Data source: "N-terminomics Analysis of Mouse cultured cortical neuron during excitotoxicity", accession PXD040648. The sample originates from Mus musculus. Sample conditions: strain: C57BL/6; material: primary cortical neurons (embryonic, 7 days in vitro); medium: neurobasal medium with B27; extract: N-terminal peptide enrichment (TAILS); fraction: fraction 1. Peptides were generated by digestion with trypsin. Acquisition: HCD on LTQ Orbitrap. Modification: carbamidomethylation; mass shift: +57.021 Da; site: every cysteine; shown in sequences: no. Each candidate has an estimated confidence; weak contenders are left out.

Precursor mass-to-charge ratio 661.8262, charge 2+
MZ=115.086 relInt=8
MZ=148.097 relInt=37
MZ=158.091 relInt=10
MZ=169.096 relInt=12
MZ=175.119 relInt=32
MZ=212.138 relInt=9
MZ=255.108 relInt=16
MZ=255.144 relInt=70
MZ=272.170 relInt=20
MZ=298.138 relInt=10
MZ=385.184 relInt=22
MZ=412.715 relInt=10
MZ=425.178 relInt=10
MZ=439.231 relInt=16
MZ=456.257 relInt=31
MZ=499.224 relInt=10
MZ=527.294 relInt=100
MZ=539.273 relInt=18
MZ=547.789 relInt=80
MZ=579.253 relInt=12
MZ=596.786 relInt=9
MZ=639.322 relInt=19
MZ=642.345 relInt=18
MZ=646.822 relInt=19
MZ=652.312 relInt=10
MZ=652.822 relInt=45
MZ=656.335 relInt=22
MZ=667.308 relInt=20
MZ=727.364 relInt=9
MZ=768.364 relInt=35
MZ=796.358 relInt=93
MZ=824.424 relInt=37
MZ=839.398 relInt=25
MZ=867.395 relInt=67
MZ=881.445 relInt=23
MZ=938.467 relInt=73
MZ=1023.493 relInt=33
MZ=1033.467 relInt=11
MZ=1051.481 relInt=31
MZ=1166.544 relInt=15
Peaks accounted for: y1 +R = 175.119; y2 +P = 272.170; y4 +PS = 456.257; y5 +A = 527.294; y6 +E = 656.335; y7 +A = 727.364; y8 +P = 824.424; y8^2+ = 412.715; y9 +G = 881.445; y10 +G = 938.467; y11^2+ +R = 547.789; b3 +[Acetyl]-ADR = 385.184; b5 +GG = 499.224; b7 +PA = 667.308; b8 +E = 796.358; b9 +A = 867.395; b11 +PS = 1051.481; y1-NH3 = 158.091; y2-NH3 = 255.144; y4-NH3 = 439.231; y11-NH3^2+ = 539.273; y12-NH3^2+ = 596.786; b4-NH3 = 425.178; b6-NH3 = 579.253; b11-H2O = 1033.467; a7 = 639.322; a8 = 768.364; a9 = 839.398; parent-H2O^2+ = 652.822; internal PA = 169.096; internal PAE = 298.138
Proposed peptide: [Acetyl]-ADRGGPAEAPSPR
Est. probability: 0.99
Molecular formula: C54H87N19O20
Species: Mus musculus
Order not shown by the fragments: A1-D2, P10-S11